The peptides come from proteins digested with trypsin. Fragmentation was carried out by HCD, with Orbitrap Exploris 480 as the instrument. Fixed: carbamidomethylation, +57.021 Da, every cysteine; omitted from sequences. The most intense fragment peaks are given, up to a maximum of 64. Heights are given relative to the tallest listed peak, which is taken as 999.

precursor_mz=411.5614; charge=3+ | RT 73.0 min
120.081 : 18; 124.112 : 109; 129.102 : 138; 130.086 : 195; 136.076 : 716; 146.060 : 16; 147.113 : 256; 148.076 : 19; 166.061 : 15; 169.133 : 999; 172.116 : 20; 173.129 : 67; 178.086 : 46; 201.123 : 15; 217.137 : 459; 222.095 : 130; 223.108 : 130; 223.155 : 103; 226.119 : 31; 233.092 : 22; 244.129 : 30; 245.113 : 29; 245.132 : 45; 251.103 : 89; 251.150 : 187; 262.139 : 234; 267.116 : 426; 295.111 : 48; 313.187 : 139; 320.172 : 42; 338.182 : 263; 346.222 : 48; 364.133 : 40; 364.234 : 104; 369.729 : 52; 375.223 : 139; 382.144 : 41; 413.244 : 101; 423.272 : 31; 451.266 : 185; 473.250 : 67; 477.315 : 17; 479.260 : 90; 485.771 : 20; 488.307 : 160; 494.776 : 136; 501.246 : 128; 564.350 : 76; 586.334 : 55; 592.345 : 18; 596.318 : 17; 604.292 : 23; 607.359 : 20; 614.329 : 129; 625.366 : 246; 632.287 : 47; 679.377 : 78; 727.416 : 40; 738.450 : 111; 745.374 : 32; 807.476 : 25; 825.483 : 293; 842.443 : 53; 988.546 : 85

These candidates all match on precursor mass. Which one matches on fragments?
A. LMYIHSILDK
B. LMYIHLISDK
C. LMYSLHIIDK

Result: C, LMYSLHIIDK. Matched b and y fragment ions: 10 for A, 7 for B and 14 for C.

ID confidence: very high
Marked peaks:
ion	m/z
y1	147.11
y2	262.14
y3	375.22
y4	488.31
y5	625.37
y5++	313.19
y6	738.45
y6++	369.73
y7	825.48
y7++	413.24
y8	988.55
y8++	494.78
b2	245.13
b6	745.37
y1-H2O	129.10
y1-NH3	130.09
y2-H2O	244.13
y2-NH3	245.11
y5-H2O	607.36
y7-H2O	807.48
y8-H2O++	485.77
a2	217.14
internal-SL-CO	173.13
internal-SL	201.12
internal-YS-CO	223.11
internal-LH-CO	223.16
internal-YS-H2O	233.09
internal-YS	251.10
internal-LH	251.15
internal-MY-CO	267.12
internal-MY	295.11
internal-SLH-H2O	320.17
internal-SLH	338.18
internal-MYS-H2O	364.13
internal-LHI	364.23
internal-MYS	382.14
internal-SLHI	451.27
internal-LHII	477.32
internal-HIID	479.26
internal-YSLH	501.25
immonium Y	136.08